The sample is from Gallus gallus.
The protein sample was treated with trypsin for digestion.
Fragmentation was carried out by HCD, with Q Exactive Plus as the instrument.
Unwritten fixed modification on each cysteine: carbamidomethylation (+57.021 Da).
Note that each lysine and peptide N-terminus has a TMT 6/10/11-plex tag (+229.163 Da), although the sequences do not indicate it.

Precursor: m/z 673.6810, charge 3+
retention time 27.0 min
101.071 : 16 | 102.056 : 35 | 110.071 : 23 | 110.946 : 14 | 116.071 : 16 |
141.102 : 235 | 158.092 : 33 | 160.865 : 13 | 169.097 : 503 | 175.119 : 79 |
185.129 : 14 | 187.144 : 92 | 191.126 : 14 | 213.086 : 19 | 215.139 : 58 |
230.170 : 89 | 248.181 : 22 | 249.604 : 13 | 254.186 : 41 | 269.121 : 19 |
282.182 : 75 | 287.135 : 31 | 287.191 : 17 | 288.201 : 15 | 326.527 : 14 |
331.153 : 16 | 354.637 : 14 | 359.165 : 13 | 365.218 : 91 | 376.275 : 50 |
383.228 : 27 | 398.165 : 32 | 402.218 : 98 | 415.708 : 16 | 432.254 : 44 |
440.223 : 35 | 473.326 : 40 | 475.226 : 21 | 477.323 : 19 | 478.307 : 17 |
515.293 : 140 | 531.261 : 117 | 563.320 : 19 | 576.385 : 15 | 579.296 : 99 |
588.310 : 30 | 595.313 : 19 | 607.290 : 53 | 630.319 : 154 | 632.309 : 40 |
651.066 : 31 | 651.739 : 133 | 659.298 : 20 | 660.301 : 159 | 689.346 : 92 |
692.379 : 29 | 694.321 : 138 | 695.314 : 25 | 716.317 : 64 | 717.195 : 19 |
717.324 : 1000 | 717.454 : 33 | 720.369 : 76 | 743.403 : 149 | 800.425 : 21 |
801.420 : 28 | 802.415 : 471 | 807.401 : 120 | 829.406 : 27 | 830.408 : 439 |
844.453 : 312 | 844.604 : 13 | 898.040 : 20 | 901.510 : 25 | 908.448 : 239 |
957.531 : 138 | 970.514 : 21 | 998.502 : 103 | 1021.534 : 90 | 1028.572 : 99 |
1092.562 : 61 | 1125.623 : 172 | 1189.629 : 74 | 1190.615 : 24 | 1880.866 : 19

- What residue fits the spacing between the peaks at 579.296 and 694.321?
  gap=115.025; residue=aspartate (D); residue mass=115.027

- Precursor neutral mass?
  2018.021 Da, calculated as (m/z − 1.00728) × 3.

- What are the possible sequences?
  GDEEGIPAITIDM(+15.99)SGLR
Confidence: 99%

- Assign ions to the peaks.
  102.056 imm E
141.102 internal-PA-28
158.092 y1-17
169.097 internal-PA
175.119 y1
185.129 internal-AI
187.144 internal-IT-28
215.139 internal-IT
230.170 whole tag
282.182 internal-IPA
287.191 b1
288.201 y2
383.228 internal-PAIT
402.218 b2
432.254 y4
515.293 y5-64
531.261 b3
563.320 y11-64(2+)
579.296 y5
595.313 y11(2+)
630.319 y6-64
632.309 a4
660.301 b4
694.321 y6
717.324 b5
743.403 y7-64
802.415 a6
807.401 y7
830.408 b6
844.453 y8-64
908.448 y8
957.531 y9-64
998.502 b8
1021.534 y9
1028.572 y10-64
1092.562 y10
1125.623 y11-64
1189.629 y11

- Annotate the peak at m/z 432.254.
  Identity of m/z 432.254: y4 - the last 4 residues (SGLR), charge 1+.